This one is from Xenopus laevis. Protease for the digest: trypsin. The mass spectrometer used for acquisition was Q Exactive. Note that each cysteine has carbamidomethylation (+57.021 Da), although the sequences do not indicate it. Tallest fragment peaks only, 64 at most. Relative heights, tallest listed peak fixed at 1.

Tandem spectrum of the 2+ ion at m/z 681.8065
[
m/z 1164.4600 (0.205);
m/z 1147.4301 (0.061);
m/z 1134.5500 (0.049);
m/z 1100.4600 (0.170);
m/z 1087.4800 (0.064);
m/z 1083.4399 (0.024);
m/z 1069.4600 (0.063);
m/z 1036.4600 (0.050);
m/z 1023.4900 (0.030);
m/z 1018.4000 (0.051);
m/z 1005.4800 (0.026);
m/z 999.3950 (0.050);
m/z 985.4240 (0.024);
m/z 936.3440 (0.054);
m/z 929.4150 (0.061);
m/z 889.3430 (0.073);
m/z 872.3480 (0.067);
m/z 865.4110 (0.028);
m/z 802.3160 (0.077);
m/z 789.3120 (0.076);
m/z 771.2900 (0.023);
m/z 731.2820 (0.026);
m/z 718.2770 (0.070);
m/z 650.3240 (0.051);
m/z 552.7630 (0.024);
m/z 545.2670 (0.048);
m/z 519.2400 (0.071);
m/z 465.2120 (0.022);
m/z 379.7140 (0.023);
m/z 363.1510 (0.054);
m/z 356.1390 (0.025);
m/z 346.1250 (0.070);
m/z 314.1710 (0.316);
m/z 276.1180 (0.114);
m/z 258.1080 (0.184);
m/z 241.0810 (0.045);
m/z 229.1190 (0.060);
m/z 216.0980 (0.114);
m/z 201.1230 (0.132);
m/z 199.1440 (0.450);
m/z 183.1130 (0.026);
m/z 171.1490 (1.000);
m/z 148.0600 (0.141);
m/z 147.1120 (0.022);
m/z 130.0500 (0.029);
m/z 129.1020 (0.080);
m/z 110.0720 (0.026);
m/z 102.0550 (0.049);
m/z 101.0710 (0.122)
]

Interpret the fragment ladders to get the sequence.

Converting the precursor at m/z 681.8065 (2+) to neutral mass gives 1361.598 Da.

The y series is read from the C-terminus and starts from water plus a proton (19.018):
y1 148.0600: +129.0422 = E
y2 276.1180: +128.0580 = Q
y3 363.1510: +87.0330 = S
y? 718.2770: +355.1260 = a gap that this step does not resolve
y? 789.3120: +71.0350 = A
y? 936.3440: +147.0320 = M(+15.99)
y? 1164.4600: +228.1160 = perhaps D + L/I, or E + V (order unknown)
Whole peptide (MH+) minus the last y ion: 198.15 = maybe V + V

Stepping through the b ions from the N-terminus, beginning from a proton (1.007):
b2 199.1440: +198.1367 = maybe V + V
b3 314.1710: +115.0270 = D
b? 929.4150: +615.2440 = a gap that this step does not resolve
b? 1087.4800: +158.0650 = perhaps A + S, or G + T (order unknown)
Delta (MH+ - H2O - last b): 257.12 = perhaps A + W, or E + Q (order unknown)

Between the cleavages of b 314.1710 and y 936.3440, by the precursor mass: 113.10 = L/I
Between the cleavages of b 929.4150 and y 718.2770, by the precursor mass: 284.08 = perhaps H + M(+15.99) (order unknown)
Between the cleavages of b 929.4150 and y 363.1510, by the precursor mass: 71.05 = A

That gives (198.1367 Da)DLM[Oxidation]A(284.08 Da)ASQE; these steps do not settle the rest. Mass does not tell L from I, so L stands for either.

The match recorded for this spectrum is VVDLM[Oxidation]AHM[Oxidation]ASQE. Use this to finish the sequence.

VV accounts for the 198.1367 gap (calc. 198.137).
HM[Oxidation] accounts for the 284.08 gap (calc. 284.094).
Its calculated mass is 1361.596 Da, and the precursor gives 1361.598.

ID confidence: 99%
Fragment matches: 101.0710 [immonium Q] | 102.0550 [immonium E] | 110.0720 [immonium H] | 130.0500 [y1-H2O] | 148.0600 [y1] | 171.1490 [a2] | 199.1440 [b2] | 201.1230 [int. DL-CO] | 216.0980 [int. SQ] | 229.1190 [int. DL] | 258.1080 [y2-H2O] | 276.1180 [y2] | 314.1710 [b3] | 346.1250 [y3-NH3] | 356.1390 [int. M[Oxidation]AH] | 363.1510 [y3] | 465.2120 [b8^2+] | 718.2770 [y6] | 771.2900 [y7-H2O] | 789.3120 [y7] | 872.3480 [y8-CH4SO] | 929.4150 [b8] | 936.3440 [y8] | 1023.4900 [b10-CH4SO] | 1069.4600 [b10-H2O] | 1087.4800 [b10] | 1100.4600 [y10-CH4SO] | 1147.4301 [y10-NH3] | 1164.4600 [y10]